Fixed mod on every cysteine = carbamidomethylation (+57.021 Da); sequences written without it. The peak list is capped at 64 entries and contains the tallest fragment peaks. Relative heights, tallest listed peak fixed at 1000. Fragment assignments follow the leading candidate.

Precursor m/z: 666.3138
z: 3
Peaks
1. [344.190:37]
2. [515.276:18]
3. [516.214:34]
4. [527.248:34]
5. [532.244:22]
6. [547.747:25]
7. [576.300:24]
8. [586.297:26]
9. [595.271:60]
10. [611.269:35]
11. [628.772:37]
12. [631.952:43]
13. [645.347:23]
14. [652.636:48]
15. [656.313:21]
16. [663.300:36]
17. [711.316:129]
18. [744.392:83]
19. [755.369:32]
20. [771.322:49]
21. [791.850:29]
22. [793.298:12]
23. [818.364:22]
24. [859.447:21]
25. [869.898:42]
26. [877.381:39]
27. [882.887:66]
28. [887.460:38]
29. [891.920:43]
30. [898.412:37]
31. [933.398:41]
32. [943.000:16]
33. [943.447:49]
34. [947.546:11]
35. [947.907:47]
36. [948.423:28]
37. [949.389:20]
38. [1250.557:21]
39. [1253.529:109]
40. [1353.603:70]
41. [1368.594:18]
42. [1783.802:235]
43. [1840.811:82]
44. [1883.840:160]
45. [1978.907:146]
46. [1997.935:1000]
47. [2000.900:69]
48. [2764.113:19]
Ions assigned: y4 (532.244); y6 (744.392); y11^2 (711.316); y13^2 (818.364); y15 (1883.840); b5 (576.300); b10 (1253.529); y10-H2O^2 (628.772); y14-H2O^2 (882.887); b3-H2O (344.190)
Hits:
* LTFVDFLTYDVLDQNR, carrying a calcium ion in place of two protons (+37.947 Da) at an undetermined site, tentative, 40%
Neutral mass: 1995.920 Da

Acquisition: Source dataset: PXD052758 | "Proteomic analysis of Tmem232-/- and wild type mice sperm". Sample from Mus musculus. Conditions of this sample: material: sperm from caudal epididymis; time: 8 weeks old; multiplexed genotypes: Tmem232 knockout and wild type. Peptides were generated by digestion with trypsin. The mass spectrometer was timsTOF Pro. Fragment m/z values are singly charged equivalents where a charge could be assigned, and as recorded otherwise.